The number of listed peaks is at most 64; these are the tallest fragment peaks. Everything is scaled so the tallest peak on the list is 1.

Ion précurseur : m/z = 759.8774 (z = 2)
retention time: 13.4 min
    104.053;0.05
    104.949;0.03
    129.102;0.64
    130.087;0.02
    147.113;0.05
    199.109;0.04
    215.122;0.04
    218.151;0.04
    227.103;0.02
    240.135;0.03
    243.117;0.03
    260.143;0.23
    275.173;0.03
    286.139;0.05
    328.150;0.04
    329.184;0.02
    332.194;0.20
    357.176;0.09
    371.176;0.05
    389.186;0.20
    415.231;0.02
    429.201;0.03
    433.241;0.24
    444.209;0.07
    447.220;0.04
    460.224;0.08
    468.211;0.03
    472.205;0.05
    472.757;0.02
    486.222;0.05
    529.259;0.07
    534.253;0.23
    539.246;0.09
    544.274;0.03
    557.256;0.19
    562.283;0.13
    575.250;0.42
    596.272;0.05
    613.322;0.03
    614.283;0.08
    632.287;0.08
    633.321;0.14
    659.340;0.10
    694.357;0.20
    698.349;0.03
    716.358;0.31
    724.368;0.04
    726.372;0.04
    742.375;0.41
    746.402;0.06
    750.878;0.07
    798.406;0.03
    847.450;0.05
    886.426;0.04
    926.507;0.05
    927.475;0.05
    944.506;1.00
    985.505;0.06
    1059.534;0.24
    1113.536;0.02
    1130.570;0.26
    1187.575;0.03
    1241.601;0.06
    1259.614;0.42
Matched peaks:
147.113  y(1)
218.151  y(2)
332.194  y(3)
447.220  y(4)
534.253  y(5)
633.321  y(6)
746.402  y(7)
847.450  y(8)
944.506  y(9)
472.757  y(9)^2
1059.534  y(10)
1130.570  y(11)
1259.614  y(12)
694.357  y(13)^2
260.143  b(2)
389.186  b(3)
460.224  b(4)
575.250  b(5)
985.505  b(9)
129.102  y(1)-18
130.087  y(1)-17
927.475  y(9)-17
1113.536  y(11)-17
1241.601  y(12)-18
243.117  b(2)-17
371.176  b(3)-18
750.878  prec-18^2
199.109  internal-PT
329.184  internal-KEA
444.209  internal-KEAD
613.322  internal-PTLVSD
104.053  immonium M
Proposed peptide: MKEADPTLVSDNAK - high, 99%
Mods: none; Formula: C63H107N17O24S; Calculated mass: 1517.7396 Da; Intensity explained: 66%; Bond coverage: 13 of 13; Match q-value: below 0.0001; Species: Methanococcus maripaludis; Observed mass: 1517.740 Da; Order taken from the database: none

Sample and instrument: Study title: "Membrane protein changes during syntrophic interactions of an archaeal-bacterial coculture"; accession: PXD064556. Organisms in this study: Nitratidesulfovibrio vulgaris str. Hildenborough and Methanococcus maripaludis S2. Experimental condition: treatment: monoculture; material: whole cells; medium: CCMA medium, anaerobic, 37 °C; time: stationary phase. Proteolysis was carried out with trypsin. Fragmentation: HCD; instrument: Orbitrap Exploris 480.